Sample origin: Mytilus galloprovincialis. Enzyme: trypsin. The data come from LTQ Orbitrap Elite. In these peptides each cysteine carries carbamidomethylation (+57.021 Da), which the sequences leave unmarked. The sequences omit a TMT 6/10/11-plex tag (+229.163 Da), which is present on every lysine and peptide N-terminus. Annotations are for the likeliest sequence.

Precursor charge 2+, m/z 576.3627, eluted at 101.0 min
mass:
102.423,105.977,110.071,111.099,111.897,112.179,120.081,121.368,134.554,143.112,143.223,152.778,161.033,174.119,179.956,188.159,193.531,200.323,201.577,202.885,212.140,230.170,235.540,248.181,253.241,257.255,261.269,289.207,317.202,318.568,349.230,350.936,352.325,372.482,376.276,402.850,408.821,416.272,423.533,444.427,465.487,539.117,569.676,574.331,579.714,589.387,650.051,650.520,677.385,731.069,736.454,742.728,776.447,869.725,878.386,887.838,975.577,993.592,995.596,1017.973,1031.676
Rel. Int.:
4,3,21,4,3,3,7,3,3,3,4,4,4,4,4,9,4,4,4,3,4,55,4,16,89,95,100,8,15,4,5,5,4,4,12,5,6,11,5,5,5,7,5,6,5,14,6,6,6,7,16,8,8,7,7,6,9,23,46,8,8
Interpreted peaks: y1 (376.276) | y4 (589.387) | y5 (736.454) | b1 (317.202) | b2 (416.272) | b5 (677.385) | b6 (776.447) | a1 (289.207) | F immonium (120.081) | whole tag (230.170)
Assignment: SVFGGVK 90%
Mods: only the fixed ones | Formula: C48[13C]8H92N10[15N]2O13 | Monoisotopic mass: 1150.7116 Da | Precursor mass error: -0.6 ppm | Bonds covered: 5 of 6 | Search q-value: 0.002 | Protein match: Choline dehydrogenase (MGAL_10B092287, A0A8B6C6X3) | Position in protein: 456-462 | Protein's organism: Mytilus galloprovincialis | Precursor neutral mass: 1150.711 Da | Order not fixed by the main ion series: none